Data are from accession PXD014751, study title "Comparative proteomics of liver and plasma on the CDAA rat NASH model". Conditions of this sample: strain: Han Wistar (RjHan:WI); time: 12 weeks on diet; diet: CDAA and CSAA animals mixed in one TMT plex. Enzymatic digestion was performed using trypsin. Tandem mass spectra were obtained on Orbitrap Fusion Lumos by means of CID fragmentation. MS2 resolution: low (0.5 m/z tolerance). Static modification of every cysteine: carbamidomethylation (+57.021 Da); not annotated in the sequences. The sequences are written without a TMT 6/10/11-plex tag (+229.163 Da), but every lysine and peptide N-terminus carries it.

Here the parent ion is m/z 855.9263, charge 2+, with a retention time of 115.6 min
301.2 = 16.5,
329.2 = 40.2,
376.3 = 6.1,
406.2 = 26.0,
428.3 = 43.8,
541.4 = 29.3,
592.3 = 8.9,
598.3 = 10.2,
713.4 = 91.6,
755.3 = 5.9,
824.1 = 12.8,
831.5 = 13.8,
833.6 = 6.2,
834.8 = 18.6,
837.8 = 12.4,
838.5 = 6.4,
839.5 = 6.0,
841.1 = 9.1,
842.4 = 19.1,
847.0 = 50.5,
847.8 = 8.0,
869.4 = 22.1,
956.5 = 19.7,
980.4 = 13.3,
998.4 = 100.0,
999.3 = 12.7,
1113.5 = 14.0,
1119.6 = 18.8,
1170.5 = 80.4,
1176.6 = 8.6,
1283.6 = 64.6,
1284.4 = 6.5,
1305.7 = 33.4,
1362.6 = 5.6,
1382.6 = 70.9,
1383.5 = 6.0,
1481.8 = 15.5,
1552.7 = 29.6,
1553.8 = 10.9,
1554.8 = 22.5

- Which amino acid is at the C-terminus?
  Arginine [R].

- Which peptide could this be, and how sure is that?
  VVIGDENYGEGSSR, secure, 99%

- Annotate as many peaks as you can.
  406.2 y4
592.3 y6
755.3 y7
869.4 y8
998.4 y9
1113.5 y10
1170.5 y11
1283.6 y12
1382.6 y13
329.2 b1
428.3 b2
541.4 b3
598.3 b4
713.4 b5
842.4 b6
956.5 b7
1119.6 b8
1176.6 b9
1305.7 b10
1362.6 b11
980.4 y9-H2O
301.2 a1
847.0 precursor-H2O 2+
847.8 precursor-NH3 2+
999.3 y9 M+1
1383.5 y13 M+1

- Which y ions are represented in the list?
  y4, y6, y7, y8, y9, y10, y11, y12 and y13.

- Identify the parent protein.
  Aconitate hydratase, mitochondrial (Aco2, Q9ER34), residues 658 to 671.

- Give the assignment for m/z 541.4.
  m/z 541.4 is due to b3, that is, the first 3 residues (VVI), charge 1+.

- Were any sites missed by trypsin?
  No missed cleavages.